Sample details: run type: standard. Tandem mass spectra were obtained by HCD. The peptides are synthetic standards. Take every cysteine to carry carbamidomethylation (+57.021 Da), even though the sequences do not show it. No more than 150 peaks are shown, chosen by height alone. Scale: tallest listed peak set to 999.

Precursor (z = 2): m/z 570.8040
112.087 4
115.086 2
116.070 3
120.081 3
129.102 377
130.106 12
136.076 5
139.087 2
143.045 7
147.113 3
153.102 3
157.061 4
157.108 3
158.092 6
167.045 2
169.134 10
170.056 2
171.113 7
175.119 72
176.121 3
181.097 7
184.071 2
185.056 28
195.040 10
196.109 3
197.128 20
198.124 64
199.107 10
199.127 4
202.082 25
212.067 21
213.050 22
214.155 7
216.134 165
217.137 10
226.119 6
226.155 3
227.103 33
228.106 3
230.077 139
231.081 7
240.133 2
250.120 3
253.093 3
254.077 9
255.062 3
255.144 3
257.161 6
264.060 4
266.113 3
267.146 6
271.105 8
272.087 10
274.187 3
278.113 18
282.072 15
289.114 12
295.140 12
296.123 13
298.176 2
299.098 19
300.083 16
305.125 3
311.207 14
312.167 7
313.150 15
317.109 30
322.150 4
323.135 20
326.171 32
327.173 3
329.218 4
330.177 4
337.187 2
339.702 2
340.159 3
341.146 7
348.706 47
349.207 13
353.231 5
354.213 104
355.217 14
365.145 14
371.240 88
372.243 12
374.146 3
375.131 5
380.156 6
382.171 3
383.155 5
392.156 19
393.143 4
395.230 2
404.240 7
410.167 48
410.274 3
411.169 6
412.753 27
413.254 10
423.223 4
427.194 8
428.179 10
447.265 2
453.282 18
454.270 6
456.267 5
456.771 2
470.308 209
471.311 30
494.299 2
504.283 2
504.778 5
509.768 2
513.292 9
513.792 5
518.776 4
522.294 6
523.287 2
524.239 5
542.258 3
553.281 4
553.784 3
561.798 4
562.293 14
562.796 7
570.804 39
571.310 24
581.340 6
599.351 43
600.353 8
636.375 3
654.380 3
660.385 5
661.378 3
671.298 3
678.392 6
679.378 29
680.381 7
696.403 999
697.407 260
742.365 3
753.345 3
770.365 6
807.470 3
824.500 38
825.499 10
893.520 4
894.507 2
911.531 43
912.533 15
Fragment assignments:
112.087  R-NH3 immonium
157.108  y1-H2O
158.092  y1-NH3
169.134  int(VP-CO)
175.119  y1
176.121  y1 iso1
197.128  int(VP)
198.124  int(SK-H2O)
199.107  int(PE-CO)
199.127  int(SK-H2O) iso1
202.082  a2
212.067  b2-H2O
213.050  b2-NH3
216.134  int(SK)
217.137  int(SK) iso1
226.155  int(KP)
227.103  int(PE)
228.106  int(PE) iso1
230.077  b2
231.081  b2 iso1
257.161  y2-NH3
274.187  y2
289.114  a3
299.098  b3-H2O
300.083  b3-NH3
312.167  int(NSK-H2O)
317.109  b3
326.171  int(PEV)
327.173  int(PEV) iso1
330.177  int(NSK)
339.702  y6-H2O(2+)
348.706  y6(2+)
349.207  y6(2+) iso1
353.231  y3-H2O
354.213  y3-NH3
355.217  y3-NH3 iso1
371.240  y3
372.243  y3 iso1
404.240  y7-NH3(2+)
412.753  y7(2+)
413.254  y7(2+) iso1
423.223  int(PEVP)
427.194  b4-H2O
428.179  b4-NH3
447.265  y8-H2O(2+)
453.282  y4-NH3
456.267  y8(2+)
456.771  y8(2+) iso1
470.308  y4
471.311  y4 iso1
504.283  y9-H2O(2+)
504.778  y9-NH3(2+)
513.292  y9(2+)
513.792  y9(2+) iso1
522.294  int(PEVPV)
542.258  b5
561.798  precursor-H2O(2+)
562.293  precursor-NH3(2+)
562.796  precursor-NH3(2+) iso1
570.804  precursor(2+)
571.310  precursor(2+) iso1
581.340  y5-H2O
599.351  y5
600.353  y5 iso1
671.298  b6
678.392  y6-H2O
679.378  y6-NH3
680.381  y6-NH3 iso1
696.403  y6
697.407  y6 iso1
753.345  b7-NH3
770.365  b7
807.470  y7-NH3
824.500  y7
825.499  y7 iso1
893.520  y8-H2O
894.507  y8-NH3
911.531  y8
912.533  y8 iso1
ID: DNSKPEVPVR - high, 99%
Error: -0.0 ppm | Observed mass: 1139.593 Da | Residues the ladder does not order: none